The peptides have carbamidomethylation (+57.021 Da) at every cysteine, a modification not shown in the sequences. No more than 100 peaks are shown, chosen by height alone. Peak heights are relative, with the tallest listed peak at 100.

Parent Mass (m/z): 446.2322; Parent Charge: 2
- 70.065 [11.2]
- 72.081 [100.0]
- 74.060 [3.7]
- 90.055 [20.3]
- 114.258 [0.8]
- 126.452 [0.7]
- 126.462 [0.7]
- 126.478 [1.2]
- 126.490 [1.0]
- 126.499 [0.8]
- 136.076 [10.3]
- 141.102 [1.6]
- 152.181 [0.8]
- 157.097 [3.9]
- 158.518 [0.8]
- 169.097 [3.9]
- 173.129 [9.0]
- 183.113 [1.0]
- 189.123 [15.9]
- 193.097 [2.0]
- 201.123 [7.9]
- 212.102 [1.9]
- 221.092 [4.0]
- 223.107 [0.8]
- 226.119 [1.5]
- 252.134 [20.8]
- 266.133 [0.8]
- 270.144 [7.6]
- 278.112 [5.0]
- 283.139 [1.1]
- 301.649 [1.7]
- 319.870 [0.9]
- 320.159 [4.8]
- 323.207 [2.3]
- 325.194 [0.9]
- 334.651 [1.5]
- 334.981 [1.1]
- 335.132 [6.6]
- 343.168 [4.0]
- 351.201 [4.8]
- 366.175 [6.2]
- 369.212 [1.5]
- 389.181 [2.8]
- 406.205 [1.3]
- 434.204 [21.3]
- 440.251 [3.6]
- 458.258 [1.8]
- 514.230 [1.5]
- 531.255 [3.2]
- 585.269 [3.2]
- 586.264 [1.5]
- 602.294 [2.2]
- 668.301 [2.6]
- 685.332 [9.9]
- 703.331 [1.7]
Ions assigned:
m/z 90.055: y1
m/z 189.123: y2
m/z 458.258: y5
m/z 157.097: b2
m/z 320.159: b3
m/z 434.204: b4
m/z 531.255: b5
m/z 602.294: b6
m/z 703.331: b7
m/z 440.251: y5-H2O
m/z 514.230: b5-NH3
m/z 585.269: b6-NH3
m/z 685.332: b7-H2O
m/z 406.205: a4
m/z 141.102: int. PA-CO
m/z 169.097: int. PA
m/z 173.129: int. TV-CO
m/z 183.113: int. TV-H2O
m/z 193.097: int. GY-CO
m/z 201.123: int. TV
m/z 212.102: int. NP
m/z 221.092: int. GY
m/z 252.134: int. PAT-H2O
m/z 270.144: int. PAT
m/z 278.112: int. YN
m/z 283.139: int. NPA
m/z 335.132: int. GYN
m/z 369.212: int. PATV
m/z 70.065: immonium P
m/z 72.081: immonium V
m/z 74.060: immonium T
m/z 136.076: immonium Y
Peptide call: VGYNPATVA (prob. 99%)
Modifications: none | Matched intensity: 88% | Bonds covered: 7 of 8 | From protein: Elongation factor 1-alpha (TEF, Q09069) | Measured neutral mass: 890.450 Da | Specificity: one end was not made by the enzyme | Stretches of unproven order: V1-G2

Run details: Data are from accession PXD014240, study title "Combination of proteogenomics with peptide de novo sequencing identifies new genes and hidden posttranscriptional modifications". The origin of the sample is Sordaria macrospora. Sample conditions: strain: R19027 (wild type); genotype: wild type; genome: PRJNA391581; material: mycelium; time: 7 days; medium: BMM liquid medium; method: trypsin digestion, pH 8. Digestion of the proteins employed trypsin.